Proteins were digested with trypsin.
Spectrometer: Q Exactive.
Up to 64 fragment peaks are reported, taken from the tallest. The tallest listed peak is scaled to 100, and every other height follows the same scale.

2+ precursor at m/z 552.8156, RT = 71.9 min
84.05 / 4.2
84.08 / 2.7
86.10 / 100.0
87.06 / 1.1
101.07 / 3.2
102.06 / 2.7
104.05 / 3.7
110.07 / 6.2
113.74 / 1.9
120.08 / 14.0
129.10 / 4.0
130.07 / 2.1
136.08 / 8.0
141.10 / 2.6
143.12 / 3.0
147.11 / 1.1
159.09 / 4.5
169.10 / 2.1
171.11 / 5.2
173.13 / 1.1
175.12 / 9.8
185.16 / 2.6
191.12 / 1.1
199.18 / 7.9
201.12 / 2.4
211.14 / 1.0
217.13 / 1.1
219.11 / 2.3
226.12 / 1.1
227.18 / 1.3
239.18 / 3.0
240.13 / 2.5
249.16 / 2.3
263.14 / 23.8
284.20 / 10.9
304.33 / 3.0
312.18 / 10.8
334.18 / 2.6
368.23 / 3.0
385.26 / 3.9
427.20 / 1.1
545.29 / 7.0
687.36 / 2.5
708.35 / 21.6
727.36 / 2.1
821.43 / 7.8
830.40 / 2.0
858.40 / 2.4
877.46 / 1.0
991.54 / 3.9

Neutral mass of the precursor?
By the relation M = (m/z − 1.00728) × 2, M is 1103.617 Da.

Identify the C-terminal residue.
It is arginine (R).

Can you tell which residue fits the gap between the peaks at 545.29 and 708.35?
A difference of 163.06 is observed; it matches tyrosine (Y), residue mass 163.06.

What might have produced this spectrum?
LGLIYC(cam)PIR
Conf.: firm

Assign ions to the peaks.
86.10: imm L/I | 136.08: imm Y | 143.12: a2 | 171.11: b2 | 175.12: y1 | 199.18: int. LI-CO | 211.14: int. PI | 227.18: int. LI | 284.20: b3 | 368.23: y3-NH3 | 385.26: y3 | 545.29: y4 | 708.35: y5 | 821.43: y6 | 991.54: y8
Further peaks fit a co-eluting peptide: DMLRPGGMLFIDHR [z=3] - 312.18: y2 | 427.20: y3 | 687.36: y5 | 727.36: b7 | 858.40: b8